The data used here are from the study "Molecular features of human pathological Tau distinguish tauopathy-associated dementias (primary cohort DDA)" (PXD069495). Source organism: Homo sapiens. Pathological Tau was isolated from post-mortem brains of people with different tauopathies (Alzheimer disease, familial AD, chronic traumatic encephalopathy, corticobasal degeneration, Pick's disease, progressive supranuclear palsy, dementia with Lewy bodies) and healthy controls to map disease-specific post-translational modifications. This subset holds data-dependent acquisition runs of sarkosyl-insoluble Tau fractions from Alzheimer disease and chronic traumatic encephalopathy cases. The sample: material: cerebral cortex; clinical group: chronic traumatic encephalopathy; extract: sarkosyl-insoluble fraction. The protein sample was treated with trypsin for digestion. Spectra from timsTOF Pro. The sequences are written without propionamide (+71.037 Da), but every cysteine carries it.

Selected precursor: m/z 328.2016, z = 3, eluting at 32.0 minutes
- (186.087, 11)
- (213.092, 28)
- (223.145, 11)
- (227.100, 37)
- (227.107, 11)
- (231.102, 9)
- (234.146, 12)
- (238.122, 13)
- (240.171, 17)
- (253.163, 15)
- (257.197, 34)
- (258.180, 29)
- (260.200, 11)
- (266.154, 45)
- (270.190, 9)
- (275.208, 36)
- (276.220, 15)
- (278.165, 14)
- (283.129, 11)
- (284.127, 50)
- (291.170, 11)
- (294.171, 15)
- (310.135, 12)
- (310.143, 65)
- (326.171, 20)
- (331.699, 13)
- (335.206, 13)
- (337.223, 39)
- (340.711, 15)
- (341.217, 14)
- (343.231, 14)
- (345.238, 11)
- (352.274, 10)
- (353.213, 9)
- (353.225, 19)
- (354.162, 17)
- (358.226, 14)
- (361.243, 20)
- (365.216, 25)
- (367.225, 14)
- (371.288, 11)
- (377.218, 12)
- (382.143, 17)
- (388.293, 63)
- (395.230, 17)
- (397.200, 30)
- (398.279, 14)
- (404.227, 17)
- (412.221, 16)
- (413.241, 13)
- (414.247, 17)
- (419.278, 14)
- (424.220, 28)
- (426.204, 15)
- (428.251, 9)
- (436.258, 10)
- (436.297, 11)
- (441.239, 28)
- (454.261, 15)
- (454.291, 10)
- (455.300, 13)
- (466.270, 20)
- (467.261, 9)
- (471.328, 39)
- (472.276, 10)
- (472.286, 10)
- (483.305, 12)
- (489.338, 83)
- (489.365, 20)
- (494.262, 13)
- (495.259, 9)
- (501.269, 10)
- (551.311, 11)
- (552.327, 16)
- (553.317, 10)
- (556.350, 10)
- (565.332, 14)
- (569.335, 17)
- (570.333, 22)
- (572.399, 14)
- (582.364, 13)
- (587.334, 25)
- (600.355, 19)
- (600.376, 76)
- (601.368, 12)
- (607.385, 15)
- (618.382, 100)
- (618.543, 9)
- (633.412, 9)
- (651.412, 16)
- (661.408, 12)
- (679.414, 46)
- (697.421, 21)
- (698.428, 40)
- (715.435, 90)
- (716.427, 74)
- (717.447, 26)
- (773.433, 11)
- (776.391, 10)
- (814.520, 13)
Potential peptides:
  PAVPETLKK 99%
Mods: none
Mass error: -3.0 ppm
Matched intensity: 35%
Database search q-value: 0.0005
Protein: Large ribosomal subunit protein uL30 (RPL7, P18124)
Species: Homo sapiens
Measured neutral mass: 981.583 Da
Cleavage: one end was not made by the enzyme
Fragment assignments:
y5	618.382
y6	715.435
y4	489.338
y5-H2O	600.376
y3	388.293
a4	337.223
y4-H2O	471.328
y2	275.208
y2-H2O	257.197
y2-NH3	258.180
internal PETL	441.239
b4	365.216
y6-H2O	697.421
internal VPE	326.171
a5	466.270
a3	240.171
y6 2+	358.226
b5	494.262
internal ETLK	472.276